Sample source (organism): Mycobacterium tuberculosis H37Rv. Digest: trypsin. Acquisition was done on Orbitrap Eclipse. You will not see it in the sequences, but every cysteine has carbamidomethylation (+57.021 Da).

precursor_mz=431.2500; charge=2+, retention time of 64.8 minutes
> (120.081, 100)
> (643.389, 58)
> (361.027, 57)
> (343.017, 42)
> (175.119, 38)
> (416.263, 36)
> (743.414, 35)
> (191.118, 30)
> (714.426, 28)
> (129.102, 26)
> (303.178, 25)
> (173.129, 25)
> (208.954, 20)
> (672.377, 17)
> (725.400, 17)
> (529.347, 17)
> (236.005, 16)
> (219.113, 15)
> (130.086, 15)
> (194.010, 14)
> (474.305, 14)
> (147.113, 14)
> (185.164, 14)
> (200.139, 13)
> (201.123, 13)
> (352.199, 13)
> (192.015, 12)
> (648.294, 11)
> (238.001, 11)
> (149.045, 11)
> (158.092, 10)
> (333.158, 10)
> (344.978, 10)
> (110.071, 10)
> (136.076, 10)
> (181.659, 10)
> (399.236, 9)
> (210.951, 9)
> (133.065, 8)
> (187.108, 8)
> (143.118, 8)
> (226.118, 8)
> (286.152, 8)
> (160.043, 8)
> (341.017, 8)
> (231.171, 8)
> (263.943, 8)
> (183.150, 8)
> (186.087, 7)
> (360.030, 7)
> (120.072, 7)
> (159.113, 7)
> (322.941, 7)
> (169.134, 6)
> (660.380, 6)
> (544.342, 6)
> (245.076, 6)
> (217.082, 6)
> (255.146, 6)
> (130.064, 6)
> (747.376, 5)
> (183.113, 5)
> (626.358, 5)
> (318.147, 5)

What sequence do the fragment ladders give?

The precursor, m/z 431.2500 with charge state 2+, has neutral mass 860.485 Da.

The y-ion series, read from the C-terminus, with a start of 19.018 (water plus a proton):
y1 175.119: +156.101 = R
y? 303.178: +128.059 = perhaps Q, or A + G (order unknown)
y? 416.263: +113.085 = L/I
y? 529.347: +113.084 = L/I
y? 643.389: +114.042 = N
y? 714.426: +71.037 = A
From the final y ion to the full peptide (MH+): 147.07 = F

Beginning at a proton (1.007), read the b ions from the N-terminus:
b2 219.113: +218.106 = perhaps A + F (order unknown)
b3 333.158: +114.045 = N

The steps fix FANLL<128.059>R, where a mass stands for residues that they leave open. Each L may be isoleucine.

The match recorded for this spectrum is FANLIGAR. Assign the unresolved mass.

The gap of 128.059 is GA, calculated 128.059.
Calculated mass 860.487 Da; observed 860.485 Da.

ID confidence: 0.99
Marked peaks:
ion	m/z
y1	175.119
y3	303.178
y4	416.263
y5	529.347
y6	643.389
y7	714.426
b2	219.113
b3	333.158
y1-NH3	158.092
y3-NH3	286.152
y4-NH3	399.236
y6-NH3	626.358
a2	191.118
imm(F)	120.081